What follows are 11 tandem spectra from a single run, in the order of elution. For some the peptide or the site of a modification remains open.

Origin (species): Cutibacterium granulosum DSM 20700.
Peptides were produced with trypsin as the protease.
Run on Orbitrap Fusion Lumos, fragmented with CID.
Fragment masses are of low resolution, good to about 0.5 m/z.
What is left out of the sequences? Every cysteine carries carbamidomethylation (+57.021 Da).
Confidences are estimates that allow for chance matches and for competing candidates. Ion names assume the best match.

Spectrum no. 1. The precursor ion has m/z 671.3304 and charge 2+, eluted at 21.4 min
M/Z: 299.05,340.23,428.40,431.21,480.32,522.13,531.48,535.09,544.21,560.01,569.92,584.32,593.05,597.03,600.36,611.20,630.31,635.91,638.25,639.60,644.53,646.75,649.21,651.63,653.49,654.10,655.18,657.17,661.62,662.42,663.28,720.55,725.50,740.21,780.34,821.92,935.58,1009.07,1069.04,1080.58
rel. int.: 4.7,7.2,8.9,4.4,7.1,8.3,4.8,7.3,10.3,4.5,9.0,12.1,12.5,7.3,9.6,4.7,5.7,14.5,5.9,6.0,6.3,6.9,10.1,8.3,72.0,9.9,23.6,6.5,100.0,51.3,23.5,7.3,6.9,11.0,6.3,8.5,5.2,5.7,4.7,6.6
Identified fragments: -
Ranking: unknown

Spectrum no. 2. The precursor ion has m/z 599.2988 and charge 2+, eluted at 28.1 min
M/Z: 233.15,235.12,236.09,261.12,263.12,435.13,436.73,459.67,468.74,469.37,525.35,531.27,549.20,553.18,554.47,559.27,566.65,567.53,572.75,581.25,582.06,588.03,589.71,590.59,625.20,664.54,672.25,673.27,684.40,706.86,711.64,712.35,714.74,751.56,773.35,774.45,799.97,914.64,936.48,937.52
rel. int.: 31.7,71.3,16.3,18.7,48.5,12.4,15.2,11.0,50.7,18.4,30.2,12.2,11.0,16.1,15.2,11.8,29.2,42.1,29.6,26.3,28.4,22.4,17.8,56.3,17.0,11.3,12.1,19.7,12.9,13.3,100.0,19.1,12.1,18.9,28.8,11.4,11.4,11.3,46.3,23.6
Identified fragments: -
Ranking: no reliable match

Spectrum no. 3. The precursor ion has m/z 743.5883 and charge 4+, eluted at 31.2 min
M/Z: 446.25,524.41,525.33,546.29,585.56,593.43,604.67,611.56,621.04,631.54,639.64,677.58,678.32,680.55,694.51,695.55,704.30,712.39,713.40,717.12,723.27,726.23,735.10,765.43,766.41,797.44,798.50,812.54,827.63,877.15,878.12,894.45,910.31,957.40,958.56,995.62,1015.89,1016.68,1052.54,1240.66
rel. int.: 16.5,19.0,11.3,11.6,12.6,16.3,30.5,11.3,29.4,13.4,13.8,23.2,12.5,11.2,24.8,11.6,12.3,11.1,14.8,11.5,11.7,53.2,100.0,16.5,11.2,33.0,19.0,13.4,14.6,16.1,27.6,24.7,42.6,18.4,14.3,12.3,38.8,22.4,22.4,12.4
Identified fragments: -
Ranking: no reliable match

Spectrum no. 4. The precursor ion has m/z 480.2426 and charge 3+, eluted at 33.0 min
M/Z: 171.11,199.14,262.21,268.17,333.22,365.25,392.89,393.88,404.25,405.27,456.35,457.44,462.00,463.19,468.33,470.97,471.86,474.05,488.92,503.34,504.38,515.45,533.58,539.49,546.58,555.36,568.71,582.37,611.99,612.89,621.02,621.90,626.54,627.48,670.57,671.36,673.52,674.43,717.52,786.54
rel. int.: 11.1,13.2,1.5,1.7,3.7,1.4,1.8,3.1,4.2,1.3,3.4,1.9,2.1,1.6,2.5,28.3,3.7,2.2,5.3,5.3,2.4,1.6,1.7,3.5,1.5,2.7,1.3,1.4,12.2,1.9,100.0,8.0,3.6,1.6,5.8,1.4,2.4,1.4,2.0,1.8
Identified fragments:
ion	m/z
y8²⁺	488.92
y9²⁺ +T	539.49
y10²⁺ +Y	621.02
y11²⁺ +V	670.57
b2 +VV	199.14
y10-H2O²⁺	611.99
a2	171.11
Ranking:
* VVYTPHAYGFER, favoured, 80%

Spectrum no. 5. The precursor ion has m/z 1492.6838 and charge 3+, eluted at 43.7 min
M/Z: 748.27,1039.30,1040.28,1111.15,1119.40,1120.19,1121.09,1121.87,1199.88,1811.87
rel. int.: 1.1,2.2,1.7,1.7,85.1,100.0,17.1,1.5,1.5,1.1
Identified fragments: -
Ranking: unassigned

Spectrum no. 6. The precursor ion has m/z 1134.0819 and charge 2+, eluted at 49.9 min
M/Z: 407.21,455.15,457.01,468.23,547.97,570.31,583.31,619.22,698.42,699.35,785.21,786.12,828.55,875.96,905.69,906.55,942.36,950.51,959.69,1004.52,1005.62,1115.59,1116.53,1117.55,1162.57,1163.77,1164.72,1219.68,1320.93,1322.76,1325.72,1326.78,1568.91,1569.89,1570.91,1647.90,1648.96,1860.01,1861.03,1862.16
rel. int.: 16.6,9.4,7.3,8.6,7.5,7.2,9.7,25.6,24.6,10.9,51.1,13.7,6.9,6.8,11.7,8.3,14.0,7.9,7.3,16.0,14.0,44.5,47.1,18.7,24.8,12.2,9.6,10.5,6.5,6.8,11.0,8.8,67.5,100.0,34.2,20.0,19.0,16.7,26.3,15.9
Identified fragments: -
Ranking: not identified

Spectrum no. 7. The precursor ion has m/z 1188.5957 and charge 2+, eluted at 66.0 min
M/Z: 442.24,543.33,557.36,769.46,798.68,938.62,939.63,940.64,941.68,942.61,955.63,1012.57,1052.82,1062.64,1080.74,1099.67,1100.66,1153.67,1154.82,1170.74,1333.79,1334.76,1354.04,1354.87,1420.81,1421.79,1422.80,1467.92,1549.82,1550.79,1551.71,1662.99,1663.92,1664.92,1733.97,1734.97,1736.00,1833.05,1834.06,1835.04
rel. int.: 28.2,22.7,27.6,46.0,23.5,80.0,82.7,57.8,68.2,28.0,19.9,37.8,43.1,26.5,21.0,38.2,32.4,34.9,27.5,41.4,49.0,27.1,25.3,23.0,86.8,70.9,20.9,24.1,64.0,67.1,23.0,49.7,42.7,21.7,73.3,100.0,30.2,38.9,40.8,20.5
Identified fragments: -
Ranking: unassigned

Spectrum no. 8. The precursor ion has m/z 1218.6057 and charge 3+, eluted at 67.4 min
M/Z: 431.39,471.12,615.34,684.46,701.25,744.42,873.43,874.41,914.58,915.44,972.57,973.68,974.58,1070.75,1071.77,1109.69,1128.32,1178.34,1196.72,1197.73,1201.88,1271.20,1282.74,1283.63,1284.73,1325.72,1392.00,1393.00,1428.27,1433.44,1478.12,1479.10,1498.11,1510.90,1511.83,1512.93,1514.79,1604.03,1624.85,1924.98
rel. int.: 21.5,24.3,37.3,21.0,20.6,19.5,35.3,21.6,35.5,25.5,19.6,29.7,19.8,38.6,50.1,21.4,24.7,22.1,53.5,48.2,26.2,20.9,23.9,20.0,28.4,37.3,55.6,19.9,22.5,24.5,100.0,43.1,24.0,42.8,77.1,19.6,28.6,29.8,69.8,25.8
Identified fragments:
ion	m/z
y4-H2O	471.12
y17-H2O²⁺	972.57
a12	1282.74
Ranking:
* DVSTVQYTMIGDPALTLTRNFDVERVDAGQADR, uncertain, 45%

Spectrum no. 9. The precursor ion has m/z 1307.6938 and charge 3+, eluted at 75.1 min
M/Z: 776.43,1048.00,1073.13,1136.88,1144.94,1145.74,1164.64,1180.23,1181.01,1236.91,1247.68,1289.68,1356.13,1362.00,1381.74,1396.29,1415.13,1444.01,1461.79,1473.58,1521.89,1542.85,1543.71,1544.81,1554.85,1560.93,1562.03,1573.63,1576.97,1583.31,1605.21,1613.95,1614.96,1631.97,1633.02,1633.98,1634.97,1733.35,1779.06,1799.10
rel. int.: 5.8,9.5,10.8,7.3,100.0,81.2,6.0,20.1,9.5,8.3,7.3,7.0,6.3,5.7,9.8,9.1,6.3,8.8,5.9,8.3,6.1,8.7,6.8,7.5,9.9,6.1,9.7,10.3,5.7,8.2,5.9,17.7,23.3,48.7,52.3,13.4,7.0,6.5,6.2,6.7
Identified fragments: -
Ranking: none found

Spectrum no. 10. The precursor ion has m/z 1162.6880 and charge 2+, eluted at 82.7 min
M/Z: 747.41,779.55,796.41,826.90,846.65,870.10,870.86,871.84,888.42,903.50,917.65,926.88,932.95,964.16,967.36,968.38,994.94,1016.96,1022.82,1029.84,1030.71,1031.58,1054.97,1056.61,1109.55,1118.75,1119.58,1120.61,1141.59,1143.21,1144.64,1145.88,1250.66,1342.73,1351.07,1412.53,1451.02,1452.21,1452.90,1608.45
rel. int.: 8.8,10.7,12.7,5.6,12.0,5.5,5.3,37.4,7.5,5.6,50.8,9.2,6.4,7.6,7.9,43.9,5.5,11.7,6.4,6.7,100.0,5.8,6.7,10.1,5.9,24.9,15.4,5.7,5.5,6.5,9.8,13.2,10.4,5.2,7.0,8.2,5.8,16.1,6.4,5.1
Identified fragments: -
Ranking: not identified

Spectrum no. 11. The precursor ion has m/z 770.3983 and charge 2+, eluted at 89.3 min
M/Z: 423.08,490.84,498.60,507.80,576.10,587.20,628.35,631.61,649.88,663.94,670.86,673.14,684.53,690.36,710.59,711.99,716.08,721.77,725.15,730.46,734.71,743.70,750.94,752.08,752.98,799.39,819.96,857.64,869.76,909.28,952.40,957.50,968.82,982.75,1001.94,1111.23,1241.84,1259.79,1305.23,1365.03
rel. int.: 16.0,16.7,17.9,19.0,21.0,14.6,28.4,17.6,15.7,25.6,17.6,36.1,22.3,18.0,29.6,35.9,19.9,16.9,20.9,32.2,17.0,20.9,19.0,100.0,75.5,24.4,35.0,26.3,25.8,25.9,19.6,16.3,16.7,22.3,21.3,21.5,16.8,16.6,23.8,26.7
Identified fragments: -
Ranking: no peptide assigned